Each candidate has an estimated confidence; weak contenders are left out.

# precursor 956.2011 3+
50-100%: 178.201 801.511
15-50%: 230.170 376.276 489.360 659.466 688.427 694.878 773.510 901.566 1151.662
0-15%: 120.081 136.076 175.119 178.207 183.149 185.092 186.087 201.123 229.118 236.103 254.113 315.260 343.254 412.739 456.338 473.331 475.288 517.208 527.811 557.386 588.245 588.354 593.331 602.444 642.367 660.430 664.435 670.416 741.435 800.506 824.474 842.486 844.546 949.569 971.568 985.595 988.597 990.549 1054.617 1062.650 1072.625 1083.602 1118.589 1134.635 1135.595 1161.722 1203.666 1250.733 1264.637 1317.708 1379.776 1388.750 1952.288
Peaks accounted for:
376.276: y1 +K(+229.16)
489.360: y2 +L
602.444: y3 +I
659.466: y4 +G
773.510: y5 +N
844.546: y6 +A
901.566: y7 +G
988.597: y8 +S
1151.662: y9 +Y
1250.733: y10 +V
1379.776: y11 +E
343.254: b1 +(+229.16)-I
456.338: b2 +I
557.386: b3 +T
688.427: b4 +M
801.511: b5 +L
985.595: b7 +PS
1072.625: b8 +S
1203.666: b9 +M
1317.708: b10 +N
1388.750: b11 +A
971.568: y8-NH3
1134.635: y9-NH3
670.416: b4-H2O
1054.617: b8-H2O
315.260: a1
660.430: a4
185.092: int(PS)
186.087: int(NA)
201.123: int(VE-CO)
229.118: int(VE)
517.208: int(PSSMN)
588.245: int(PSSMNA)
136.076: Y immonium
230.170: whole tag
Candidate peptides: {"(+229.16)-IITMLPSSMNAVEVYSGANGILK(+229.16)": "secure, 99%"}
Elemental formula: C122[13C]8H218N28[15N]2O37S2
Calculated mass: 2865.5750 Da
Intensity explained: 66%
From protein: 3-hydroxyisobutyrate dehydrogenase, mitochondrial (Hibadh, Q99L13)
Position in protein: 98-120
Organism: Mus musculus
Residues whose order the peaks leave open: P6-S7

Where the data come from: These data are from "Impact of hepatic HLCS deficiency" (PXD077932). Sample origin: Mus musculus. Sample conditions: run type: fraction series; material: liver; genotype: Hlcs floxed; time: 24 h fasted; tmt mix: eGFP-injected control and iCre-injected Hlcs liver knockout; fraction: 12. The protein sample was treated with trypsin for digestion. The peptide ions were fragmented by HCD; the mass spectrometer was Orbitrap Fusion Lumos.